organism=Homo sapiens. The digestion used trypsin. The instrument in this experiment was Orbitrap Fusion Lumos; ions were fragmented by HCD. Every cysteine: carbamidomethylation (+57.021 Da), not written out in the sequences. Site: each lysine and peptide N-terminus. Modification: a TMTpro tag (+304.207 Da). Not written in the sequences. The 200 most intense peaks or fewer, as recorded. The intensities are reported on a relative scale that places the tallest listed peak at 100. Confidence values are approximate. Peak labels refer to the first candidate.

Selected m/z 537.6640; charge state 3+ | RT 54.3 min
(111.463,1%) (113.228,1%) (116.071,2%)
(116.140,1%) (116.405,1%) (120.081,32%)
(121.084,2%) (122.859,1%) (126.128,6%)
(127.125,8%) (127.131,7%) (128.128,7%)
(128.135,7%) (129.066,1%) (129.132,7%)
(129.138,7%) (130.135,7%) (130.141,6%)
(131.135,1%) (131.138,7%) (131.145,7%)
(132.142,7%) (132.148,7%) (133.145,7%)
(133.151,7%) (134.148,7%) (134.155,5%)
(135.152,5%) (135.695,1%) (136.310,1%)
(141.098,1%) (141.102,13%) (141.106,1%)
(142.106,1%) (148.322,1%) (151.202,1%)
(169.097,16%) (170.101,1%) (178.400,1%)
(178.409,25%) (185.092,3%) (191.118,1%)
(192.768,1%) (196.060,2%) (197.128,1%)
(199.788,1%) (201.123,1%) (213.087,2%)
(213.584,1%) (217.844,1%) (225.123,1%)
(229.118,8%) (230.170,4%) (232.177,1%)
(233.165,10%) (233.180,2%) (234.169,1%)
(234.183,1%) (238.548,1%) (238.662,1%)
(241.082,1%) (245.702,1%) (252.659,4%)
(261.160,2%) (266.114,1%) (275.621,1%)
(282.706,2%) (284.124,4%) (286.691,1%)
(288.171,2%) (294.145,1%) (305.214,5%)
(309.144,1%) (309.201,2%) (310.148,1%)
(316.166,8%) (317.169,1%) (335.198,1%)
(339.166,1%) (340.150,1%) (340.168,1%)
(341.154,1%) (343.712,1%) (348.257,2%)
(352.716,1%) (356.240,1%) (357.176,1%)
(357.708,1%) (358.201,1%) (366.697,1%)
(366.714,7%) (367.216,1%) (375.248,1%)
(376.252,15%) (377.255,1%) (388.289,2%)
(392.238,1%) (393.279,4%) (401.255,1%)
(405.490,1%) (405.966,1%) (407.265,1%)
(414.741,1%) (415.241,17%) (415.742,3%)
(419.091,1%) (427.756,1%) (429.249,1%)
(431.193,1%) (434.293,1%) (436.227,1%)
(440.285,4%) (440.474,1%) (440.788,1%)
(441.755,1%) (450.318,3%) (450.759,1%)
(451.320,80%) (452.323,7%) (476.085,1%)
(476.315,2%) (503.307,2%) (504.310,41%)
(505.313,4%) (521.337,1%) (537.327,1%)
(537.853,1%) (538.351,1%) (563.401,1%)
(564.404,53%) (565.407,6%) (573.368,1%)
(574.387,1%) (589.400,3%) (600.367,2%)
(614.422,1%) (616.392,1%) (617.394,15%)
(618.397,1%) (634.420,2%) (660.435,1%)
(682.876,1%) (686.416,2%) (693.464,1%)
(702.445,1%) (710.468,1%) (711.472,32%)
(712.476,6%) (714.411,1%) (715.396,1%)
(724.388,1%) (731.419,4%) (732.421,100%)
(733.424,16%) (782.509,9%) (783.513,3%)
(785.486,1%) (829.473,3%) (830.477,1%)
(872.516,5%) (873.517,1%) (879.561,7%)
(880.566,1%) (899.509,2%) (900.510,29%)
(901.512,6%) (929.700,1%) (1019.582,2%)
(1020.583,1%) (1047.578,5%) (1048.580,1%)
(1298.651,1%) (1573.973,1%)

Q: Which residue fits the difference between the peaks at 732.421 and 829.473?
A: Taking the difference yields 97.052, in agreement with proline (P), residue mass 97.053.

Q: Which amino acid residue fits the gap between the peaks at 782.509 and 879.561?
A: The peaks are 97.052 apart, matching proline (P) with residue mass 97.053.

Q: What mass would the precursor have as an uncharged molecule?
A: Using (m/z − 1.00728) × 3, the mass is 1609.970 Da.

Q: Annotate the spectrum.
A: 120.081 [F immonium]; 121.084 [F immonium 13C]; 126.128 [reporter]; 127.125 [reporter]; 127.131 [reporter]; 128.128 [reporter]; 128.135 [reporter]; 129.132 [reporter]; 129.138 [reporter]; 130.135 [reporter]; 130.141 [reporter]; 131.135 [reporter]; 131.138 [reporter]; 131.145 [reporter]; 132.142 [reporter]; 132.148 [reporter]; 133.145 [reporter]; 133.151 [reporter]; 134.148 [reporter]; 134.155 [reporter]; 135.152 [reporter]; 141.102 [internal PA-CO]; 142.106 [internal PA-CO 13C]; 169.097 [internal PA]; 170.101 [internal PA 13C]; 185.092 [internal DP-CO]; 201.123 [internal LD-CO]; 213.087 [internal DP]; 229.118 [internal LD]; 233.165 [internal FI-CO]; 234.169 [internal FI-CO 13C]; 261.160 [internal FI]; 282.706 [y2++]; 284.124 [internal DPA]; 305.214 [whole tag]; 316.166 [internal PAF]; 317.169 [internal PAF 13C]; 348.257 [a1]; 356.240 [y3++]; 357.176 [internal QLD]; 376.252 [b1]; 377.255 [b1 13C]; 429.249 [internal PAFI]; 431.193 [internal DPAF]; 434.293 [y1-NH3]; 440.285 [y5++]; 440.788 [y5++ 13C]; 451.320 [y1]; 452.323 [y1 13C]; 476.315 [a2]; 504.310 [b2]; 505.313 [b2 13C]; 564.404 [y2]; 565.407 [y2 13C]; 589.400 [a3]; 600.367 [b3-NH3]; 617.394 [b3]; 618.397 [b3 13C]; 693.464 [y3-H2O]; 711.472 [y3]; 712.476 [y3 13C]; 714.411 [b4-H2O]; 715.396 [b4-NH3]; 732.421 [b4]; 733.424 [b4 13C]; 782.509 [y4]; 783.513 [y4 13C]; 829.473 [b5]; 830.477 [b5 13C]; 872.516 [a6]; 873.517 [a6 13C]; 879.561 [y5]; 880.566 [y5 13C]; 900.510 [b6]; 901.512 [b6 13C]; 1019.582 [a7]; 1020.583 [a7 13C]; 1047.578 [b7]; 1048.580 [b7 13C]

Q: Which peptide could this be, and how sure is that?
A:
  AQLDPAFIK	99%

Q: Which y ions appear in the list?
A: y1, y2, y3, y4 and y5.

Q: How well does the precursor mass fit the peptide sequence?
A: The calculated m/z is 537.6636, so the error is +0.8 ppm.

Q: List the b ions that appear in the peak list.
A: b1, b2, b3, b4, b5, b6 and b7.

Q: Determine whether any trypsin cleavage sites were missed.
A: No missed cleavages.